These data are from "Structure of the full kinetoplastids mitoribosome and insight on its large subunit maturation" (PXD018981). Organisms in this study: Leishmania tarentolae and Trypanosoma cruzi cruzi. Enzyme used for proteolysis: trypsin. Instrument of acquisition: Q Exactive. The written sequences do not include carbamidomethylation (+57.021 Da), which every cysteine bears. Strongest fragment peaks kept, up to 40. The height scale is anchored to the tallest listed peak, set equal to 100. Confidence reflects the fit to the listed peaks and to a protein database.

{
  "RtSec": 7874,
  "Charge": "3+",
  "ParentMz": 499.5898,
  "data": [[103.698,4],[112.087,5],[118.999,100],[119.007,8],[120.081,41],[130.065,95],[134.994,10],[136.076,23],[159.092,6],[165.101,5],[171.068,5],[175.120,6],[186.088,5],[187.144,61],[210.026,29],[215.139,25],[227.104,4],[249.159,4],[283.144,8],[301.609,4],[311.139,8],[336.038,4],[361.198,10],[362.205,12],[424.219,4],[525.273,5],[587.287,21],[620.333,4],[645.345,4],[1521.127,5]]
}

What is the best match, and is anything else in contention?
TLFYLSANPEWR (near certain)

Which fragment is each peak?
mz,ion
112.087,imm. R-NH3
120.081,imm. F
136.076,imm. Y
159.092,imm. W
175.120,y1
186.088,internal-AN
187.144,a2
215.139,b2
227.104,internal-PE
283.144,internal-FY-CO
311.139,internal-FY
361.198,y2
362.205,b3
525.273,b4
587.287,y4
620.333,b5-H2O

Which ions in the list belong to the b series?
b2, b3 and b4.

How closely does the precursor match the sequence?
Calc. m/z 499.5893, error +1.1 ppm.